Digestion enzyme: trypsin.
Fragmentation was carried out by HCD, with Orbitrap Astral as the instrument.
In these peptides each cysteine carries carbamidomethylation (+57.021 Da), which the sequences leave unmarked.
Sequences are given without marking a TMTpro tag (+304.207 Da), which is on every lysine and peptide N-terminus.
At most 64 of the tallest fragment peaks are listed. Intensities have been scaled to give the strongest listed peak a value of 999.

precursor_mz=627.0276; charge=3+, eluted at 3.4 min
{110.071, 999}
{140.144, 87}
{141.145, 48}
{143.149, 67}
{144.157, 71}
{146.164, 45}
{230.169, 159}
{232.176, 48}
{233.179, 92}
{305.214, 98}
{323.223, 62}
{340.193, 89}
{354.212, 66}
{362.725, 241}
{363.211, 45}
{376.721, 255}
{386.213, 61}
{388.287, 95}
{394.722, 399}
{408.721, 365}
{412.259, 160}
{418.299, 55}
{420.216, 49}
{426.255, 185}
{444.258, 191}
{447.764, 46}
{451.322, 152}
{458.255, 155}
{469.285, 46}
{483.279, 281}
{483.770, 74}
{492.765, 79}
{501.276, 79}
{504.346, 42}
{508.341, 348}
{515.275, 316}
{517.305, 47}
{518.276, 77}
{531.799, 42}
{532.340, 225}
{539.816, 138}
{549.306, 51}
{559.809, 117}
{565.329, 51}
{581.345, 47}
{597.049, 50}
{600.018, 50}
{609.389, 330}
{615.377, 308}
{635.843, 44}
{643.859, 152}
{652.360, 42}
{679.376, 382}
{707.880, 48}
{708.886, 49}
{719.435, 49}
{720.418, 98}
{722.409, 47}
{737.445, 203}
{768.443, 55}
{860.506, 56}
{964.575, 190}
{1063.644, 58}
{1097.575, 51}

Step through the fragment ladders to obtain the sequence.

The neutral mass is 1878.061 Da for the 3+ precursor at m/z 627.0276.

y series, read from the C-terminus, beginning at water plus a proton (19.018):
y1 451.322: +432.304 = K(+304.21)
y2 508.341: +57.019 = G
y3 609.389: +101.048 = T
y4 737.445: +128.056 = Q
y6 964.575: +227.130 = a gap that fits A + R, or L/I + N, or Q + V (order open)
y7 1063.644: +99.069 = V
Last y ion to MH+: 815.42 = an unread stretch

Starting from a proton (1.007), the b series reads from the N-terminus:
b1 418.299: +417.292 = L/I with the terminal +304.21
b2 532.340: +114.041 = N
b3 679.376: +147.036 = M(+15.99)

From b 679.376, y 1063.644 and the neutral mass: 137.06 = H

These singly charged ions give only part of the sequence: LNM[+15.9949]HV(227.130 Da)QTGK. Any L could be I.

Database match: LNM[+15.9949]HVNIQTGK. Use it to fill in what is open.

227.130 Da is NI, whose residues add up to 227.127.
The peptide's calculated mass is 1878.064 Da.

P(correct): 0.99
Peak labels: 451.32 y1; 508.34 y2; 609.39 y3; 737.45 y4; 964.58 y6; 1063.64 y7; 418.30 b1; 532.34 b2; 679.38 b3; 408.72 b4^2; 458.26 b5^2; 515.28 b6^2; 635.84 b8^2; 719.44 y4-H2O; 720.42 y4-NH3; 615.38 b3-CH4SO; 504.35 a2; 110.07 imm(H); 305.21 whole tag